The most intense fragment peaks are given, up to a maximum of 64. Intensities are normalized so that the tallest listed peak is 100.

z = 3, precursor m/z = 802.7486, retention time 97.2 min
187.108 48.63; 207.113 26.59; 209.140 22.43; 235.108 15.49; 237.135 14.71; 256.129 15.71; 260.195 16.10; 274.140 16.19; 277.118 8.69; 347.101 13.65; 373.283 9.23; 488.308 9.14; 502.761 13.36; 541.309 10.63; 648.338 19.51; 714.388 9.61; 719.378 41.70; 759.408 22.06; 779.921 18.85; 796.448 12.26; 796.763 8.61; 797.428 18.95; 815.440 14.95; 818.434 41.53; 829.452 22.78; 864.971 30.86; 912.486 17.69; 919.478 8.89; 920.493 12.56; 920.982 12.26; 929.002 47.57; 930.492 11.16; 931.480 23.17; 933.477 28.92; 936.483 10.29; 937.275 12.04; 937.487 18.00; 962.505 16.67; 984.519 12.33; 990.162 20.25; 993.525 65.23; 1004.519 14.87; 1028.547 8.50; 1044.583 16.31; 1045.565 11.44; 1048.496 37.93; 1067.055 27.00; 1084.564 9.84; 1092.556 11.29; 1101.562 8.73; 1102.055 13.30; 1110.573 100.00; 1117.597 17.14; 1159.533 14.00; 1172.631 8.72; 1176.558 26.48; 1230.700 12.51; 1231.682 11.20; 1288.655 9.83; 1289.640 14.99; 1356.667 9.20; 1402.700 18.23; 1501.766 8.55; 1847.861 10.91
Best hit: SVSFEQAVRILQDDVAC(+57.02)DIIK
Assignment confidence: very strong, 99%
Chemical formula: C104H172N28O35S
Monoisotopic mass: 2405.2261 Da
Share of listed intensity explained: 66%
Source protein: KRR1 small subunit processome component homolog (KRR1, Q13601)
Protein positions: 126-146
Observed mass: 2405.224 Da
Assigned peaks:
| m/z | ion |
|---|---|
| 260.195 | y2 |
| 373.283 | y3 |
| 488.308 | y4 |
| 648.338 | y5 |
| 719.378 | y6 |
| 818.434 | y7 |
| 933.477 | y8 |
| 1048.496 | y9 |
| 1176.558 | y10 |
| 1289.640 | y11 |
| 779.921 | y13²⁺ |
| 829.452 | y14²⁺ |
| 864.971 | y15²⁺ |
| 929.002 | y16²⁺ |
| 993.525 | y17²⁺ |
| 1067.055 | y18²⁺ |
| 1110.573 | y19²⁺ |
| 187.108 | b2 |
| 274.140 | b3 |
| 1004.519 | b9 |
| 502.761 | b9²⁺ |
| 1117.597 | b10 |
| 1230.700 | b11 |
| 1159.533 | y10-NH3 |
| 920.493 | y16-NH3²⁺ |
| 984.519 | y17-H2O²⁺ |
| 1101.562 | y19-H2O²⁺ |
| 1102.055 | y19-NH3²⁺ |
| 256.129 | b3-H2O |
| 207.113 | int SF-CO |
| 235.108 | int SF |
| 277.118 | int FE |
| 347.101 | int AC(+57.02)D |

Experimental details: The sample material stems from Homo sapiens. Sample details: strain: U2OS; treatment: hydroxyurea; time: 24 h; extract: His10-SUMO-2 conjugate purification (denaturing). Proteins were digested with trypsin. MS/MS fragmentation: HCD.